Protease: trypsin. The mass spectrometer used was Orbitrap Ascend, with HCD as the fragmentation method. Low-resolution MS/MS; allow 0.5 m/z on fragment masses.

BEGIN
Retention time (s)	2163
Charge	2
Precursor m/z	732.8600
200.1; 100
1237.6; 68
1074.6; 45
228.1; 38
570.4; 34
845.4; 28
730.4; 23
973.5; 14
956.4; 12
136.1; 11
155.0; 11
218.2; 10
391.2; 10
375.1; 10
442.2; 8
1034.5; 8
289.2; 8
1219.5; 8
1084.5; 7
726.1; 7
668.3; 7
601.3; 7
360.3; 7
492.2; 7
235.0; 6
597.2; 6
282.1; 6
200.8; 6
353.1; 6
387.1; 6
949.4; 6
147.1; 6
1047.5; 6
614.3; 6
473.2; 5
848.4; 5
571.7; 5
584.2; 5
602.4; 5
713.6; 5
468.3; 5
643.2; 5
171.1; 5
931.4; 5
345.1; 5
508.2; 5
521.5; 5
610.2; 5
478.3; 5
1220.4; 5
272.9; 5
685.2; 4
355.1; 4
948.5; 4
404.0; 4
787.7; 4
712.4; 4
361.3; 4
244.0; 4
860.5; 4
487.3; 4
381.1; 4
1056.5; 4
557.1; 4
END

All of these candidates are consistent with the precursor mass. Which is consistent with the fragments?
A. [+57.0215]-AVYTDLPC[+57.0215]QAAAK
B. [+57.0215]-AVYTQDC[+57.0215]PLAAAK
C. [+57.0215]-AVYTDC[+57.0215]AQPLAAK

It's B: [+57.0215]-AVYTQDC[+57.0215]PLAAAK.

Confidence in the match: 0.85
Interpreted peaks: 147.1: y1, 218.2: y2, 289.2: y3, 360.3: y4, 570.4: y6, 730.4: y7, 845.4: y8, 973.5: y9, 487.3: y9^2, 1074.6: y10, 1237.6: y11, 228.1: b2, 391.2: b3, 492.2: b4, 712.4: y7-18, 956.4: y9-17, 1056.5: y10-18, 200.1: a2 or y2-18, 136.1: Imm-Y